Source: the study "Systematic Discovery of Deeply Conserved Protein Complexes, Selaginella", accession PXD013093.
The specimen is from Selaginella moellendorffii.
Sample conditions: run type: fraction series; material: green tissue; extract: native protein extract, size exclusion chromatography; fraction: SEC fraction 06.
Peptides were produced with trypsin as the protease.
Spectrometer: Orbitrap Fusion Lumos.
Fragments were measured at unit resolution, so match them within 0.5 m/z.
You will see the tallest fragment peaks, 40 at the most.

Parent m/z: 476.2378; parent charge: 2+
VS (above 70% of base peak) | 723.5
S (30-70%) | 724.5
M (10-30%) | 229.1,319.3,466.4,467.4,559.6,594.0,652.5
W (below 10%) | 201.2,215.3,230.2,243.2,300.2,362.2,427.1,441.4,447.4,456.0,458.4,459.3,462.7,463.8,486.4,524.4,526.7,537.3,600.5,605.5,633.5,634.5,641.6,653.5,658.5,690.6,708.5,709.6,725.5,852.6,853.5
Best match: VEAWFGSR [high, 99%]
Molecular formula: C44H62N12O12 | Calculated monoisotopic mass: 950.4610 Da | Cleavages seen: 5 of 7 | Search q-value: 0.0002 | From protein: Large ribosomal subunit protein uL6 alpha-beta domain-containing protein (SELMODRAFT_158459, D8SQ71) | Residues: 56-63 | Organism: Selaginella moellendorffii | Order not fixed by the main ion series: G6-R8
Interpreted peaks: {"y_6": 723.5, "y_6 M+1": 724.5, "y_4": 466.4, "y_5": 652.5, "b_2": 229.1, "y_3": 319.3, "a_2": 201.2, "b_3": 300.2, "y_5 M+1": 653.5, "a_4": 458.4, "b_5": 633.5, "y_7": 852.6, "b_4": 486.4, "y_7++": 427.1, "y_7 M+1": 853.5}